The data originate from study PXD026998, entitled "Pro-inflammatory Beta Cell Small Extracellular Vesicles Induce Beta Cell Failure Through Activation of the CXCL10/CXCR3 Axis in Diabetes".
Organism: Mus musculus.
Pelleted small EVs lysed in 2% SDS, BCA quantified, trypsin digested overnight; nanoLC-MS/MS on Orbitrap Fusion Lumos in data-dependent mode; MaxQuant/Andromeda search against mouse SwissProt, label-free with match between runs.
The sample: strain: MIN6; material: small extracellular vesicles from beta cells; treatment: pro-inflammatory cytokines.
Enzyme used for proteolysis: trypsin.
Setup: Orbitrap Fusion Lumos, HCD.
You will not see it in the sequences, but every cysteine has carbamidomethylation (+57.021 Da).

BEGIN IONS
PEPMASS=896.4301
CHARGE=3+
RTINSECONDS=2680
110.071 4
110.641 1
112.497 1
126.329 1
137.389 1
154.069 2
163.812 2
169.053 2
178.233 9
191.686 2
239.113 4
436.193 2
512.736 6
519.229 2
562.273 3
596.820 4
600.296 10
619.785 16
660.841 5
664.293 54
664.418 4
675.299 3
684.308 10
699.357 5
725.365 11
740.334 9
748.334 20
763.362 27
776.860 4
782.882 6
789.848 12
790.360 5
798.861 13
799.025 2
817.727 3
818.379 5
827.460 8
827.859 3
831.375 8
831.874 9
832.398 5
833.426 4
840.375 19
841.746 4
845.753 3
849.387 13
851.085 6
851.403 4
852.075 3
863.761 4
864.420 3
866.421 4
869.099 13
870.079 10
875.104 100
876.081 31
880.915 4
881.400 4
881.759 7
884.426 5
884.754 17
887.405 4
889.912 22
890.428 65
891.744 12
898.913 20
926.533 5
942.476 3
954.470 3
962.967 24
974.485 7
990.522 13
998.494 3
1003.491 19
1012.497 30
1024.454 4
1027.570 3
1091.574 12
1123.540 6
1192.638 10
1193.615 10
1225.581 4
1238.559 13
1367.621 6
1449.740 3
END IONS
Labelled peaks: 436.193 y(3) +M(ox)NR | 664.293 y(5) +PM | 763.362 y(6) +V | 990.522 y(8) +VK | 1091.574 y(9) +T | 1192.638 y(10) +T | 596.820 y(10)++ | 660.841 y(11)++ +Q | 1449.740 y(12) +E | 725.365 y(12)++ | 782.882 y(13)++ +D | 832.398 y(14)++ +V | 974.485 y(16)++ +FH | 239.113 b(2) +HT | 740.334 b(6) | 887.405 b(7) +F | 1024.454 b(8) +H | 512.736 b(8)++ | 1123.540 b(9) +V | 562.273 b(9)++ | 1238.559 b(10) +D | 619.785 b(10)++ | 1367.621 b(11) +E | 684.308 b(11)++ | 748.334 b(12)++ +Q | 798.861 b(13)++ +T | 849.387 b(14)++ +T | 898.913 b(15)++ +V | 962.967 b(16)++ +K | 1012.497 b(17)++ +V | 600.296 y(5)-CH4SO | 827.460 y(7)-CH4SO | 926.533 y(8)-CH4SO | 1027.570 y(9)-CH4SO | 942.476 y(16)-CH4SO++ | 675.299 b(11)-H2O++ | 789.848 b(13)-H2O++ | 840.375 b(14)-H2O++ | 889.912 b(15)-H2O++ | 1003.491 b(17)-H2O++ | 875.104 precursor-CH4SO+++ | 890.428 precursor-H2O+++ | 110.071 imm. H
Best hit: HTTERDFHVDEQTTVKVPMM(ox)NR, more likely than not; or HTTERDFHVDEQTTVKVPM(ox)MNR, less likely
Same sequence; the site is what is uncertain.
From protein: Alpha-1-antiproteinase (SERPINA1, P34955)